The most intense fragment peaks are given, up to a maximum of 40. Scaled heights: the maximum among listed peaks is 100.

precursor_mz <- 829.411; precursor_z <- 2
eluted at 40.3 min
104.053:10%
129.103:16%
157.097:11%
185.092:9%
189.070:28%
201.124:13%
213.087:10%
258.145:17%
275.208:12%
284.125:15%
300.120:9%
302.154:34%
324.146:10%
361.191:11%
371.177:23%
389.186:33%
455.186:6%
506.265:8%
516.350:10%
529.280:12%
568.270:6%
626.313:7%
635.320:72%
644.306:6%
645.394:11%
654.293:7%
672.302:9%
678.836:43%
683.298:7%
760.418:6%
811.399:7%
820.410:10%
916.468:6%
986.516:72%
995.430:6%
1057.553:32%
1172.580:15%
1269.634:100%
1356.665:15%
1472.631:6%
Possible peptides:
1) MGLSPDAPEDEAGIKK (99%)
Share of listed intensity explained: 92% | From protein: Acyl-protein thioesterase 2 (LYPLA2, O95372) | Location: 79-94 | Organism: Homo sapiens
Fragment matches:
275.208: y2
516.350: y5
645.394: y6
760.418: y7
986.516: y9
1057.553: y10
529.280: y10++
1172.580: y11
1269.634: y12
635.320: y12++
1356.665: y13
678.836: y13++
189.070: b2
302.154: b3
389.186: b4
672.302: b7
129.103: y1-H2O
626.313: y12-H2O++
371.177: b4-H2O
654.293: b7-H2O
361.191: a4
644.306: a7
820.410: parent-H2O++
157.097: int SP-CO
185.092: int SP
201.124: int LS
213.087: int PD
258.145: int GLS
284.125: int PDA
300.120: int SPD
104.053: Imm-M

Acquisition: The biological source of the sample is Homo sapiens. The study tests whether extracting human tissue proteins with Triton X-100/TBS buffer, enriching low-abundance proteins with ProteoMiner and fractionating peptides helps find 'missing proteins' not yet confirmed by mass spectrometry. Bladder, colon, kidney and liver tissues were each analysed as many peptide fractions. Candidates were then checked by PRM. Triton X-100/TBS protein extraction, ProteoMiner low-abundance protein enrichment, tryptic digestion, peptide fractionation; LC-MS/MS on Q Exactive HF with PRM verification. Conditions of this sample: material: bladder tissue; method: LC-MS/MS, Q Exactive HF. Acquired with HCD fragmentation.